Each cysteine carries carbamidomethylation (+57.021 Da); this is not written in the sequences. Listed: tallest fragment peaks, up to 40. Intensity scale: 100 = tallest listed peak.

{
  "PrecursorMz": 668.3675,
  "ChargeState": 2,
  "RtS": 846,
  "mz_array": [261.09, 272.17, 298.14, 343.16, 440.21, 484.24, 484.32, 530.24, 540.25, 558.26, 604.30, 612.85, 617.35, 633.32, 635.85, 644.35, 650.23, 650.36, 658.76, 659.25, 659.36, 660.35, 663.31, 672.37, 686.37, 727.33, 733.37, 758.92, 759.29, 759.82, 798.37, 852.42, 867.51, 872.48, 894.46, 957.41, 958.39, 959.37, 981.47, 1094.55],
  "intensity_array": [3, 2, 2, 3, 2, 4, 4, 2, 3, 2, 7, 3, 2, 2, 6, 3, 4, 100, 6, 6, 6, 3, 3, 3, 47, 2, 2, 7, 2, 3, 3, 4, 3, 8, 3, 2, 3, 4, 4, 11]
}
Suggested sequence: KLLESDPPPSPR - good, 90%
Monoisotopic mass: 1334.7194 Da
Precursor error: +0.8 ppm
Share of listed intensity explained: 61%
Bond coverage: 5 of 11
Source protein: Tetratricopeptide repeat protein (MXAN_5319, Q1D1K3)
Residues: 545-556
Species: Myxococcus xanthus
Neutral mass: 1334.720 Da
Fragment ions: 272.17 -> y2, 484.32 -> b4, 650.36 -> y6, 659.36 -> prec-H2O^2, 686.37 -> b6, 852.42 -> y8, 981.47 -> y9, 1094.55 -> y10

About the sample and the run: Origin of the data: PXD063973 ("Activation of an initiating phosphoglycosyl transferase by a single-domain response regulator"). Derived from Myxococcus xanthus DK 1622. Sample details: strain: DK1622 background; material: cells. Digestion protease: trypsin. Fragmentation: HCD; instrument: Orbitrap Exploris 480.